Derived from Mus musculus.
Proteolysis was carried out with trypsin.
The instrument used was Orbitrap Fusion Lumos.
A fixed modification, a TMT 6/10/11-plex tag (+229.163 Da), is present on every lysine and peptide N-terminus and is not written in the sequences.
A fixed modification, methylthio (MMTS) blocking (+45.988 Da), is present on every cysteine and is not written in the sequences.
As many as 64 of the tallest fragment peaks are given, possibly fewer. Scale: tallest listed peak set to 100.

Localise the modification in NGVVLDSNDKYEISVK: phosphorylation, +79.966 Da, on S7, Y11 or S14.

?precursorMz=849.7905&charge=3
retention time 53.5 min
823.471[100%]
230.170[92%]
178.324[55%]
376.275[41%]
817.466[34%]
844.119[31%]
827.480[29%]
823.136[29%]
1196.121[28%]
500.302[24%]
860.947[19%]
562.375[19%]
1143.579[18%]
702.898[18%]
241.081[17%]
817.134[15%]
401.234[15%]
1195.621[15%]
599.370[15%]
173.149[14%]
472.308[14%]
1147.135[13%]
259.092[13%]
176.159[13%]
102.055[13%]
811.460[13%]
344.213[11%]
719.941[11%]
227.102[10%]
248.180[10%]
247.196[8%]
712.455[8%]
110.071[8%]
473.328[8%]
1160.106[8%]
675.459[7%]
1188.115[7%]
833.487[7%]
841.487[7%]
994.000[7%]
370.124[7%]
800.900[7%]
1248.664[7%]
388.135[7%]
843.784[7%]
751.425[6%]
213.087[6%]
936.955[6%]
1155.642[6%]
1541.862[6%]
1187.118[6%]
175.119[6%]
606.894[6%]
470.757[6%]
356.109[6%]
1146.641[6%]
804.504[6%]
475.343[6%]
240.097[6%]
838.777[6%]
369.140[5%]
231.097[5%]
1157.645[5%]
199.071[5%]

The position is Y11, as in NGVVLDSNDKY[Phospho]EISVK. With the modification on Y11 there is a fit to y3+ at 562.375, y4+ at 675.459 and b12++ at 936.955; with it on S14 there is not. When tested against y7++ at 702.898 and b9+ at 1143.579, the placement at Y11 holds and the placement at S7 does not.

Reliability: firm, 99%
Fragment matches: y1+ 376.275 | y2+ 475.343 | y3+ 562.375 | y4+ 675.459 | y5+ 804.504 | y7++ 702.898 | y10++ 860.947 | b1+ 344.213 | b2+ 401.234 | b3+ 500.302 | b4+ 599.370 | b5+ 712.455 | b6+ 827.480 | b9+ 1143.579 | b12++ 936.955 | a3+ 472.308 | precursor-H3PO4+++ 817.134 | precursor-H2O+++ 843.784 | precursor-NH3+++ 844.119 | imm. E 102.055 | intact tag 230.170 | precursor-H3PO4+++ 13C 817.466